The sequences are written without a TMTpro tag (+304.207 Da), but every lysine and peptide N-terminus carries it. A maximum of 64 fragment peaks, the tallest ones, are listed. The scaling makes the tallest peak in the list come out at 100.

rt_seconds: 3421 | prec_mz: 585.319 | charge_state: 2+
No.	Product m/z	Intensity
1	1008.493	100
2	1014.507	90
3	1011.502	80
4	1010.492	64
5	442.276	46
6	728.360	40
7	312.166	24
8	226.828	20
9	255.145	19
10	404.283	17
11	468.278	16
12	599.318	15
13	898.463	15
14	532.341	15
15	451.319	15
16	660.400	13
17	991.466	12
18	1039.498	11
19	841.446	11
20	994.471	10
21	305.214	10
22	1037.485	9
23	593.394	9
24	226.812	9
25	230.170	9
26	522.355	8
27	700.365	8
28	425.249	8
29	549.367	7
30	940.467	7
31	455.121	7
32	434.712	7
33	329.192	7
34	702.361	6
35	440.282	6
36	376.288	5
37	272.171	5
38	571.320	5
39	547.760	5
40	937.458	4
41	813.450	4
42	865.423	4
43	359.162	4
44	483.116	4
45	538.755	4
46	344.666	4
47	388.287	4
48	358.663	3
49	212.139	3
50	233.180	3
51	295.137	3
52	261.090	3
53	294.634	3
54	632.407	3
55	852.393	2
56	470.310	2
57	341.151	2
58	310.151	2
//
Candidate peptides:
1. YMELGPR (very high, 99%)
Formula: C46[13C]7H85N11[15N]2O14S; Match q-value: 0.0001; Precursor neutral mass: 1168.623 Da
Annotation: y2-NH3 (255.145); y2 (272.171); cleaved tag (305.214); y3-NH3 (312.166); y3 (329.192); y4-NH3 (425.249); a1 (440.282); y4 (442.276); b1 (468.278); y5 (571.320); b2 (599.318); a3 (700.365); y6 (702.361); b3 (728.360); a4 (813.450); b4 (841.446); b5 (898.463)

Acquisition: The proteins had been digested by trypsin. Source instrument: Orbitrap Fusion Lumos.